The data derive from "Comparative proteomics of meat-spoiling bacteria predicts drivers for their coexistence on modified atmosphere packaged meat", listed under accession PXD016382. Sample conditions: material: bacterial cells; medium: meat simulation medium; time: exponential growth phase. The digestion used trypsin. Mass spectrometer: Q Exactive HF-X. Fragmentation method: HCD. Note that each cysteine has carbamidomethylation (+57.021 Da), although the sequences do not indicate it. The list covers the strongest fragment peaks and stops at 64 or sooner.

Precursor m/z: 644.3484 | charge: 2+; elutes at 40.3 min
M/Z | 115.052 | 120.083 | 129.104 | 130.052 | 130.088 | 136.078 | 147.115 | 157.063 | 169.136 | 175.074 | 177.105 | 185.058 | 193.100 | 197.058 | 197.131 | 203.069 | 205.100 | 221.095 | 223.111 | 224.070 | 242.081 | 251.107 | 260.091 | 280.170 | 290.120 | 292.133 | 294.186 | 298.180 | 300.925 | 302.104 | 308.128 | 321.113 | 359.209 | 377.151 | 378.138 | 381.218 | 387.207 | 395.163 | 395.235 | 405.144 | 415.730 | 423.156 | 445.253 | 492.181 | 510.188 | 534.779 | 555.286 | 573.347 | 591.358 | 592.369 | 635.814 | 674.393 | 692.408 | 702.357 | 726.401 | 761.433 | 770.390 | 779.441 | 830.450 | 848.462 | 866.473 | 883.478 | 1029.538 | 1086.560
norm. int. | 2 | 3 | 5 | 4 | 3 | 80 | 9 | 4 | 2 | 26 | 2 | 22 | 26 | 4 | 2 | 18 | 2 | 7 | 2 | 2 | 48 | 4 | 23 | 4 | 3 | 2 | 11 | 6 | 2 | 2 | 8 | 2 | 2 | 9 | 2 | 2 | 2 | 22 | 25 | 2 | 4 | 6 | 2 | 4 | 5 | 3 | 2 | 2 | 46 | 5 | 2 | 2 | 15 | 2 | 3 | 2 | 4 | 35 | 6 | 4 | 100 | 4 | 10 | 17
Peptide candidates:
1. GFSLIETQQHK, 0.90
Modified residues: none
Elemental formula: C57H90N16O18
Error: +15.8 ppm
Intensity explained: 5%
Precursor neutral mass: 1286.682 Da
Residues the ladder does not order: G1-F2, E6-H10
Fragment matches:
147.12	y1
129.10	y1-H2O
883.48	y7
770.39	y6
130.09	y1-NH3
120.08	F immonium
205.10	b2
292.13	b3
177.11	a2
387.21	b4-H2O
Likely also present: DSGYSSTPVTFK, 2+, precursor 644.81. Ions: b2 203.07, b3 260.09, y2 294.19, y3 395.24, b4 423.16, b5 510.19, y5 591.36, y6 692.41, y7 779.44, y8 866.47, y9 1029.54, y10 1086.56